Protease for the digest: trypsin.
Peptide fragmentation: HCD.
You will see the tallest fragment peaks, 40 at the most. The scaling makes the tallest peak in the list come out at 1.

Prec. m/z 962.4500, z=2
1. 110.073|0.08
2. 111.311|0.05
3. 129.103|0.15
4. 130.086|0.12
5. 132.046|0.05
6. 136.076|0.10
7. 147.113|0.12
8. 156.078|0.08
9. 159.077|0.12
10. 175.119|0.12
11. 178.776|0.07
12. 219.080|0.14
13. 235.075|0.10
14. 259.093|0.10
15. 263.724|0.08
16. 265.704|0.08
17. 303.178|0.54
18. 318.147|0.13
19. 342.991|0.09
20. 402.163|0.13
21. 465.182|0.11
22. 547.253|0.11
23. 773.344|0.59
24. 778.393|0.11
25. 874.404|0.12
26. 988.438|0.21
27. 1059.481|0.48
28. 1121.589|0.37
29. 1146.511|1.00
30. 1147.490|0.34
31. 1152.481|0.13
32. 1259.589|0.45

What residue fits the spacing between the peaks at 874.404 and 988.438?
Taking the difference yields 114.034, in agreement with asparagine (N), residue mass 114.043.

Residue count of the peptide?
The peptide has 17 residues.

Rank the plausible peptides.
SMVM(ox)SLLSANTPEEDQR, probability 99%

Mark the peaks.
| m/z | ion |
|---|---|
| 159.077 | SA internal |
| 175.119 | y1 |
| 219.080 | b2 |
| 235.075 | M(ox)S internal |
| 259.093 | EE internal |
| 303.178 | y2 |
| 318.147 | b3 |
| 465.182 | b4 |
| 547.253 | y4 |
| 773.344 | y6 |
| 778.393 | b7 |
| 874.404 | y7 |
| 988.438 | y8 |
| 1059.481 | y9 |
| 1146.511 | y10 |
| 1259.589 | y11 |

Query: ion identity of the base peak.
The peak at m/z 1146.511 is y10: the last 10 residues (SANTPEEDQR), charge 1+.